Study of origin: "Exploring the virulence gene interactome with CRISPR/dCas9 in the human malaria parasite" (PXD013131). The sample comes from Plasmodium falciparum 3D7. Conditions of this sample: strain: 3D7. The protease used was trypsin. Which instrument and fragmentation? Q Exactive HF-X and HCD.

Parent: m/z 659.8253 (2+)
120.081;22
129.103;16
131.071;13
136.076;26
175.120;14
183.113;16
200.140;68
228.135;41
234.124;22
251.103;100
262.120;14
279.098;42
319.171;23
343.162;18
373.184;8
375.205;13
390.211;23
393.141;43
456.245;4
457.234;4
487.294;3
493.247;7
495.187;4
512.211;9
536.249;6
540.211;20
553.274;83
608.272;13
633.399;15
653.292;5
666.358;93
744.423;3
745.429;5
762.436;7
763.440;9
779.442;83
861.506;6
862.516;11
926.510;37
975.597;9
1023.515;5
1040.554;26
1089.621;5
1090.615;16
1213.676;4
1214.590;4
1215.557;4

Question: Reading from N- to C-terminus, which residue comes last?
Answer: Arginine, i.e. R.

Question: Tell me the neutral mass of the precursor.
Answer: M = (m/z − 1.00728) × 2 = 1317.636 Da.

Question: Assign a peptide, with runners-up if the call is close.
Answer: DYNFLIYAGSR (99%)

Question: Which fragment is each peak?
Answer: 175.120 -> y1, 319.171 -> y3, 390.211 -> y4, 553.274 -> y5, 666.358 -> y6, 779.442 -> y7, 926.510 -> y8, 1040.554 -> y9, 279.098 -> b2, 393.141 -> b3, 540.211 -> b4, 653.292 -> b5, 373.184 -> y4-NH3, 536.249 -> y5-NH3, 251.103 -> a2, 512.211 -> a4, 234.124 -> internal NF-CO, 262.120 -> internal NF, 375.205 -> internal NFL, 120.081 -> Imm-F, 136.076 -> Imm-Y
Further peaks fit a co-eluting peptide: NLDLVEPYILK, 2+, precursor 658.88. Ions: 228.135 -> b2, 343.162 -> b3, 456.245 -> b4, 633.399 -> y5, 762.436 -> y6, 861.506 -> y7, 1089.621 -> y9